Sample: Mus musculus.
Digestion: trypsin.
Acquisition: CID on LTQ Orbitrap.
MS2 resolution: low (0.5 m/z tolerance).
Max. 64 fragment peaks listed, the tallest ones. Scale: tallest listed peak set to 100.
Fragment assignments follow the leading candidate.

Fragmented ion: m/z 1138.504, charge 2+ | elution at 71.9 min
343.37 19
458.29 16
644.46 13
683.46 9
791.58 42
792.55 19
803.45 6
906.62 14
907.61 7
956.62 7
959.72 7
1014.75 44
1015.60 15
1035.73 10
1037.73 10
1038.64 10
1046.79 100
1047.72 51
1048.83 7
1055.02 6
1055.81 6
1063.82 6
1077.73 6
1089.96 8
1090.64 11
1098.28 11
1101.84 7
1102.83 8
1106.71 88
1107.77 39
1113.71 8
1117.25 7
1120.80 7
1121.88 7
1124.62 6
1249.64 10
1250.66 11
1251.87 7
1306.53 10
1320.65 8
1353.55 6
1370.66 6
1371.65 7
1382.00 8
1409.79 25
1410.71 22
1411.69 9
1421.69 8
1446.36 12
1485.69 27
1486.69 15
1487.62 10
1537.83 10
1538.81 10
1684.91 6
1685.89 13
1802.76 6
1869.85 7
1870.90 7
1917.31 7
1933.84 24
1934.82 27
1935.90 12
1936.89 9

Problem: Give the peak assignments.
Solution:
* 1046.79 = y17^2+
* 791.58 = y7
* 1934.82 = b16 M+1
* 1485.69 = b12
* 1409.79 = y12
* 1933.84 = b16
* 1410.71 = y12 M+1
* 792.55 = y7 M+1
* 343.37 = y3
* 458.29 = y4
* 1486.69 = b12 M+1
* 906.62 = y8
* 644.46 = y6
* 1035.73 = y9
* 1538.81 = y13 M+1
* 1249.64 = y11
* 1037.73 = y17-18^2+
* 1537.83 = y13
* 907.61 = y8 M+1
* 1684.91 = y14
* 1370.66 = b11
* 1353.55 = b11-17

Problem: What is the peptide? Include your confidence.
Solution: PSPYM[Oxidation]FQC[Carbamidomethyl]ITEDFSVDPAR
ID confidence: 99%
Competing matches: none close

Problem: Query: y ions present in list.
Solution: y3, y4, y6, y7, y8, y9, y11, y12, y13, y14 and y17.

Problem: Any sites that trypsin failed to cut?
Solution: No missed cleavages.

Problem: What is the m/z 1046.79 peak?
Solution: m/z 1046.79 is assigned as y17^2+, that is, the last 17 residues (PYMFQCITEDFSVDPAR), charge 2+.